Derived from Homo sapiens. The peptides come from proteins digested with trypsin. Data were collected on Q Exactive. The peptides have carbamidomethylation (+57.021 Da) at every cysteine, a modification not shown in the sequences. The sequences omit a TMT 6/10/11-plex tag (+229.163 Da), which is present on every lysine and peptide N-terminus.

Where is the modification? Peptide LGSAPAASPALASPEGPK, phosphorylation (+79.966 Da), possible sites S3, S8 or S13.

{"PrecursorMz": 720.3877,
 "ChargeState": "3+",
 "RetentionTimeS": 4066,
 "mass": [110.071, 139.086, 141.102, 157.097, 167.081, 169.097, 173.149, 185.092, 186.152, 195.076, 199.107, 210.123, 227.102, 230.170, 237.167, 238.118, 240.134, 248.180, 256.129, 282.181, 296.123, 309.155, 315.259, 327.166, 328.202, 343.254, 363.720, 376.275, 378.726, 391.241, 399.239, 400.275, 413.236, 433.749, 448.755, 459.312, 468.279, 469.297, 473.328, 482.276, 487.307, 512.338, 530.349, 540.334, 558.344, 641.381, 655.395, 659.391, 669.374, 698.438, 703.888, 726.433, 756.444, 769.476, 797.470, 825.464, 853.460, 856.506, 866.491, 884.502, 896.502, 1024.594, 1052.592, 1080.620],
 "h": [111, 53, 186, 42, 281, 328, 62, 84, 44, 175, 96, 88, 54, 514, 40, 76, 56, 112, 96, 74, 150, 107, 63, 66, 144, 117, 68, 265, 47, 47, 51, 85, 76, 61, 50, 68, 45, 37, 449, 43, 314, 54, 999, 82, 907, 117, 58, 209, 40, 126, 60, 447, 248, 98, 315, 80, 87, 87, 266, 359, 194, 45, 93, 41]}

b8 at 884.502 and b10 at 1052.592 can be matched with the modification on S13, but not with it on S8. S13, not S3, is consistent with b4 at 558.344, b6 at 726.433 and b8 at 884.502. site: S13 | peptide: LGSAPAASPALAS[Phospho]PEGPK.

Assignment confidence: very high
Identified fragments:
  376.275 y1 +K
  473.328 y2 +P
  237.167 y2++
  530.349 y3 +G
  659.391 y4 +E
  756.444 y5 +P
  378.726 y5++
  343.254 b1 +L
  400.275 b2 +G
  487.307 b3 +S
  558.344 b4 +A
  655.395 b5 +P
  726.433 b6 +A
  797.470 b7 +A
  884.502 b8 +S
  1052.592 b10 +PA
  512.338 y3-H2O
  641.381 y4-H2O
  825.464 y6-H3PO4
  413.236 y6-H3PO4++
  896.502 y7-H3PO4
  448.755 y7-H3PO4++
  1080.620 y9-H3PO4
  703.888 y13-H3PO4++
  469.297 b3-H2O
  540.334 b4-H2O
  866.491 b8-H2O
  315.259 a1
  459.312 a3
  698.438 a6
  769.476 a7
  856.506 a8
  1024.594 a10
  141.102 internal AP-CO
  157.097 internal SP-CO
  167.081 internal SP-H2O
  169.097 internal AP
  185.092 internal SP
  199.107 internal PE-CO
  227.102 internal PE
  238.118 internal SAP-H2O
  240.134 internal APA
  256.129 internal SAP
  282.181 internal PAL
  327.166 internal SAPA
  230.170 cleaved tag